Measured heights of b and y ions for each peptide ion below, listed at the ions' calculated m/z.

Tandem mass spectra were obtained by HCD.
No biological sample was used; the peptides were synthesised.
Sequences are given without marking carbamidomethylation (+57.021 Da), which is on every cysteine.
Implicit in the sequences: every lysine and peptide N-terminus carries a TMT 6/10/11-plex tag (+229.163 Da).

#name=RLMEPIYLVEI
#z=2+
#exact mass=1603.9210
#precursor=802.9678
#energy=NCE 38
132.102; 30 "y1" / 261.145; 20 "y2" / 386.271; 30 "b1" / 428.749; 230 "b5(2+)" / 485.291; 400 "b6(2+)" /
566.823; 999 "b7(2+)" / 623.365; 559 "b8(2+)" / 630.396; 20 "b3" / 672.899; 100 "b9(2+)" / 737.420; 70 "b10(2+)" /
759.438; 120 "b4" / 856.491; 30 "b5" / 969.575; 190 "b6" / 1132.639; 230 "b7" / 1245.723; 120 "b8" /
1344.791; 30 "b9"

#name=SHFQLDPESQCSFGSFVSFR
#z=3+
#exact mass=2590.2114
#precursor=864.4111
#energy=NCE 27
175.119; 90 "y1" / 301.168; 30 "b3(2+)" / 322.187; 40 "y2" / 365.198; 480 "b4(2+)" / 409.219; 300 "y3" /
421.740; 100 "b5(2+)" / 454.261; 130 "b2" / 479.253; 999 "b6(2+)" / 508.288; 110 "y4" / 527.780; 70 "b7(2+)" /
592.301; 320 "b8(2+)" / 601.330; 170 "b3" / 635.817; 140 "b9(2+)" / 655.356; 100 "y5" / 699.846; 170 "b10(2+)" /
729.388; 140 "b4" / 742.388; 140 "y6" / 779.862; 150 "b11(2+)" / 799.410; 500 "y7" / 817.867; 589 "y14(2+)" /
842.472; 629 "b5" / 896.912; 60 "b13(2+)" / 946.478; 300 "y8" / 957.499; 969 "b6" / 1033.510; 380 "y9" /
1183.594; 120 "b8" / 1193.541; 320 "y10" / 1321.599; 70 "y11" / 1408.631; 130 "y12" / 1634.727; 80 "y14" /
1749.754; 30 "y15"

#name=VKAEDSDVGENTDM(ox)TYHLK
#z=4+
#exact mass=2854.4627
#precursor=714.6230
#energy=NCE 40
313.713; 290 "y3(2+)" / 329.239; 60 "b1" / 343.752; 40 "b2(2+)" / 376.276; 729 "y1" / 379.270; 40 "b3(2+)" /
395.245; 60 "y4(2+)" / 443.792; 80 "b4(2+)" / 445.768; 20 "y5(2+)" / 489.360; 849 "y2" / 501.305; 330 "b5(2+)" /
519.286; 20 "y6(2+)" / 544.821; 50 "b6(2+)" / 602.335; 999 "b7(2+)" / 626.419; 430 "y3" / 651.869; 270 "b8(2+)" /
680.380; 300 "b9(2+)" / 684.345; 20 "y9(2+)" / 686.497; 20 "b2" / 744.901; 350 "b10(2+)" / 789.482; 150 "y4" /
801.922; 170 "b11(2+)" / 852.446; 50 "b12(2+)" / 890.530; 90 "y5" / 909.960; 210 "b13(2+)" / 1001.603; 60 "b5" /
1088.635; 40 "b6" / 1203.662; 130 "b7" / 1302.731; 40 "b8" / 1359.752; 20 "b9" / 1488.795; 20 "b10"

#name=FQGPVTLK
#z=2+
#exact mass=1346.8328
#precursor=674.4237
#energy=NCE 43
376.276; 869 "y1" / 377.239; 999 "b1" / 422.279; 20 "y6(2+)" / 489.360; 370 "y2" / 505.297; 639 "b2" /
562.319; 410 "b3" / 590.407; 470 "y3" / 659.371; 80 "b4" / 689.476; 50 "y4" / 758.440; 170 "b5" /
786.529; 150 "y5" / 843.550; 210 "y6" / 859.488; 120 "b6" / 971.609; 50 "y7" / 972.572; 50 "b7"

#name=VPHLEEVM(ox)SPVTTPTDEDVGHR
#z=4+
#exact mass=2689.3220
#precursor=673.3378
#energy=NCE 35
175.119; 310 "y1" / 282.179; 300 "b3(2+)" / 312.178; 30 "y2" / 329.239; 260 "b1" / 338.721; 110 "b4(2+)" /
369.199; 160 "y3" / 403.242; 290 "b5(2+)" / 426.291; 30 "b2" / 464.710; 30 "y8(2+)" / 467.763; 829 "b6(2+)" /
468.268; 849 "y4" / 504.243; 40 "y14(3+)" / 513.236; 270 "y9(2+)" / 517.298; 589 "b7(2+)" / 563.350; 260 "b3" /
583.295; 180 "y5" / 590.815; 589 "b8(2+)" / 634.331; 559 "b9(2+)" / 676.434; 110 "b4" / 682.858; 70 "b10(2+)" /
712.337; 300 "y6" / 732.392; 100 "b11(2+)" / 805.477; 120 "b5" / 827.364; 270 "y7" / 928.412; 400 "y8" /
934.520; 170 "b6" / 1025.465; 999 "y9" / 1033.588; 160 "b7" / 1126.512; 140 "y10" / 1180.623; 70 "b8" /
1227.560; 200 "y11" / 1267.655; 70 "b9"

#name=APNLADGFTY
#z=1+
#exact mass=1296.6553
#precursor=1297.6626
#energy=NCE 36
182.081; 10 "y1" / 283.129; 50 "y2" / 301.207; 999 "b1" / 398.260; 80 "b2" / 512.303; 619 "b3" /
625.387; 370 "b4" / 696.424; 170 "b5" / 811.451; 410 "b6" / 868.473; 150 "b7" / 997.463; 20 "y9" /
1015.541; 50 "b8" / 1116.589; 10 "b9"

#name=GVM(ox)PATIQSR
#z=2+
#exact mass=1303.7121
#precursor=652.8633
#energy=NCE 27
175.119; 759 "y1" / 262.151; 140 "y2" / 287.192; 390 "b1" / 386.260; 989 "b2" / 390.210; 150 "y3" /
533.295; 999 "b3" / 630.348; 240 "b4" / 701.385; 150 "b5" / 772.431; 799 "y7" / 802.433; 320 "b6" /
915.517; 340 "b7" / 919.467; 340 "y8" / 1043.576; 220 "b8" / 1130.608; 170 "b9"

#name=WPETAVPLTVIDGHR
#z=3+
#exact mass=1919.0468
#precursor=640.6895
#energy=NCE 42
175.119; 330 "y1" / 369.199; 999 "y3" / 416.250; 809 "b1" / 484.226; 130 "y4" / 504.285; 20 "y9(2+)" /
513.302; 20 "b2" / 597.310; 220 "y5" / 642.345; 290 "b3" / 696.379; 160 "y6" / 743.393; 509 "b4" /
797.426; 400 "y7" / 814.430; 679 "b5" / 910.510; 140 "y8" / 913.498; 190 "b6" / 1007.563; 330 "y9" /
1010.551; 10 "b7"

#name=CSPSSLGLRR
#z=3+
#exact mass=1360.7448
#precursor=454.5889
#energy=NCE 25
175.119; 951 "y1" / 251.166; 113 "y4(2+)" / 307.708; 242 "y5(2+)" / 331.220; 113 "y2" / 351.224; 129 "y6(2+)" /
390.201; 97 "b1" / 443.267; 145 "y8(2+)" / 477.233; 419 "b2" / 486.783; 177 "y9(2+)" / 501.326; 451 "y4" /
594.324; 999 "b9(2+)" / 614.410; 64 "y5" / 661.318; 242 "b4" / 701.442; 81 "y6" / 748.350; 580 "b5" /
861.434; 81 "b6" / 918.455; 81 "b7"

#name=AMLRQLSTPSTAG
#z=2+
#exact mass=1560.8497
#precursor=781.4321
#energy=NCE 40
147.076; 524 "y2" / 248.124; 360 "y3" / 301.207; 999 "b1" / 335.156; 147 "y4" / 471.791; 246 "b6(2+)" /
515.307; 524 "b7(2+)" / 533.257; 115 "y6" / 545.332; 917 "b3" / 565.831; 606 "b8(2+)" / 614.358; 197 "b9(2+)" /
657.874; 868 "b10(2+)" / 701.433; 622 "b4" / 708.398; 393 "b11(2+)" / 743.916; 131 "b12(2+)" / 829.492; 164 "b5" /
942.576; 98 "b6" / 1017.532; 131 "y10" / 1029.608; 229 "b7" / 1130.655; 426 "b8" / 1261.657; 180 "y12"

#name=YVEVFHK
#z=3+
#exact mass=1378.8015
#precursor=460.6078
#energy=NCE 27
257.171; 999 "y2(2+)" / 330.705; 360 "y3(2+)" / 376.276; 629 "y1" / 380.239; 130 "y4(2+)" / 393.234; 40 "b1" /
492.302; 90 "b2" / 494.295; 30 "y6(2+)" / 502.774; 100 "b6(2+)" / 513.335; 689 "y2" / 621.345; 559 "b3" /
660.403; 160 "y3" / 720.413; 629 "b4" / 867.481; 400 "b5"

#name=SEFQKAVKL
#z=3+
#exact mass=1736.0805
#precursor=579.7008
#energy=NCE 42
317.202; 539 "b1" / 446.245; 999 "b2" / 489.360; 959 "y2" / 508.865; 160 "y5(2+)" / 539.818; 609 "b5(2+)" /
572.895; 160 "y6(2+)" / 575.337; 889 "b6(2+)" / 588.428; 649 "y3" / 593.313; 470 "b3" / 624.871; 649 "b7(2+)" /
646.429; 390 "y7(2+)" / 659.465; 829 "y4" / 710.950; 430 "y8(2+)" / 721.372; 569 "b4" / 1016.723; 70 "y5" /
1078.630; 90 "b5" / 1149.667; 90 "b6"

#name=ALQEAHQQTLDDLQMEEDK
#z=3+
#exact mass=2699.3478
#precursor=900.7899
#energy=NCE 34
301.207; 140 "b1" / 376.276; 959 "y1" / 414.291; 170 "b2" / 440.248; 529 "b6(2+)" / 491.303; 370 "y2" /
504.277; 859 "b7(2+)" / 542.350; 200 "b3" / 568.307; 659 "b8(2+)" / 618.830; 360 "b9(2+)" / 620.345; 470 "y3" /
671.393; 679 "b4" / 675.372; 110 "b10(2+)" / 732.886; 380 "b11(2+)" / 742.430; 999 "b5" / 749.388; 480 "y4" /
790.399; 899 "b12(2+)" / 846.941; 200 "b13(2+)" / 879.489; 549 "b6" / 880.428; 649 "y5" / 910.971; 210 "b14(2+)" /
1007.547; 170 "b7" / 1008.487; 300 "y6" / 1121.571; 180 "y7" / 1135.606; 50 "b8" / 1236.598; 210 "y8" /
1351.625; 200 "y9" / 1464.709; 130 "y10" / 1565.757; 70 "y11" / 1579.791; 30 "b12"

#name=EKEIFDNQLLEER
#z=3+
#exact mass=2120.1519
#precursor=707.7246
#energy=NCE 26
175.119; 414 "y1" / 304.162; 293 "y2" / 358.739; 71 "b2(2+)" / 359.213; 50 "b1" / 423.260; 434 "b3(2+)" /
433.204; 71 "y3" / 479.802; 343 "b4(2+)" / 546.288; 121 "y4" / 553.337; 182 "b5(2+)" / 610.850; 999 "b6(2+)" /
659.372; 141 "y5" / 667.871; 141 "b7(2+)" / 731.901; 383 "b8(2+)" / 787.431; 61 "y6" / 788.443; 394 "b9(2+)" /
844.985; 151 "b10(2+)" / 881.980; 61 "y12(2+)" / 901.474; 535 "y7" / 909.506; 272 "b11(2+)" / 974.027; 343 "b12(2+)" /
1016.501; 101 "y8" / 1163.569; 212 "y9" / 1276.653; 61 "y10"